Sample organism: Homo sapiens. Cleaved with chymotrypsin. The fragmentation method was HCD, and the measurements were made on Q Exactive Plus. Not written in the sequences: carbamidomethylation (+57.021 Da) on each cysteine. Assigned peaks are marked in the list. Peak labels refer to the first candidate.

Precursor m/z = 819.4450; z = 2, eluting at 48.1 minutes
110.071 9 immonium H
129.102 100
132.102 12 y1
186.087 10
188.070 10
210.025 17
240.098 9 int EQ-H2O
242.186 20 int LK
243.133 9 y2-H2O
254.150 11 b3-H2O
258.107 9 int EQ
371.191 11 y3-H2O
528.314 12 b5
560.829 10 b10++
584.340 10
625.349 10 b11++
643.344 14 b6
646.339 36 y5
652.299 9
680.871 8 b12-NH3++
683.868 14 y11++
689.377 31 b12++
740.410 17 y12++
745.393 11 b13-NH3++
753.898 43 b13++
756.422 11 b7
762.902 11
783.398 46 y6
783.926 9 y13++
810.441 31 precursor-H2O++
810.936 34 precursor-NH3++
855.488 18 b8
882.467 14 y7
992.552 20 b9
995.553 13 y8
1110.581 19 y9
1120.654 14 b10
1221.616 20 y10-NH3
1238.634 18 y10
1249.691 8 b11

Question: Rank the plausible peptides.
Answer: ASLKQDLVHKEQEL (99%)

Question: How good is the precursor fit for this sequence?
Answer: The m/z should be 819.4465 in theory, so the error is -1.8 ppm.

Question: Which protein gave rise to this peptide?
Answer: F-box only protein 41 (FBXO41, Q8TF61), residues 284 to 297.

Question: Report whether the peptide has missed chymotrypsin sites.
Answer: The enzyme failed to cut after L3 and L7, giving a count of 2.

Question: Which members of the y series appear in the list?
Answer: y1, y5, y6, y7, y8, y9, y10, y11, y12 and y13.